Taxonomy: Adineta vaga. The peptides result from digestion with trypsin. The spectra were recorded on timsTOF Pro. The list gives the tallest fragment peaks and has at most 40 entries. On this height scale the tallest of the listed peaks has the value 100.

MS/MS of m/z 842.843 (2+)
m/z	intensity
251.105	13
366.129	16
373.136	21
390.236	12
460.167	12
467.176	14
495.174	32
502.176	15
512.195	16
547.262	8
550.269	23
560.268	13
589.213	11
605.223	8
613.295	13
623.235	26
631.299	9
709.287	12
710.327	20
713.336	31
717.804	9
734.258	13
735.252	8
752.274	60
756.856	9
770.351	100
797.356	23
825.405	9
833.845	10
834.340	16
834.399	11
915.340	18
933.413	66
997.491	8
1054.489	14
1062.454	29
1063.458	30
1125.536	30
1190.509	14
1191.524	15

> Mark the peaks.
m/z 770.351: y7
m/z 933.413: y8
m/z 752.274: b6
m/z 495.174: b4
m/z 713.336: y6
m/z 1063.458: y9 iso1
m/z 1062.454: y9
m/z 623.235: b5
m/z 550.269: y5
m/z 373.136: int DEQ
m/z 915.340: b7
m/z 366.129: b3
m/z 834.340: prec-NH3(2+)
m/z 502.176: int DEQE
m/z 467.176: a4
m/z 1190.509: y10
m/z 734.258: b6-H2O
m/z 251.105: b2
m/z 460.167: int SDEQ
m/z 709.287: y12-NH3(2+)
m/z 390.236: y4
m/z 833.845: prec-H2O(2+)
m/z 717.804: y12(2+)
m/z 735.252: b6-NH3
m/z 605.223: b5-H2O

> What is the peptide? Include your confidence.
YSDEQEYGYC[+57.0215]AATK
Probability correct: 99%

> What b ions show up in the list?
b2, b3, b4, b5, b6 and b7.

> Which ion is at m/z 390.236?
It is y4 at m/z 390.236: the last 4 residues (AATK), charge 1+.

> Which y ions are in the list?
y4, y5, y6, y7, y8, y9, y10 and y12.

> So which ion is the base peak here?
Ion: y7. m/z: 770.351. Corresponds to the last 7 residues (GYCAATK), charge 1+.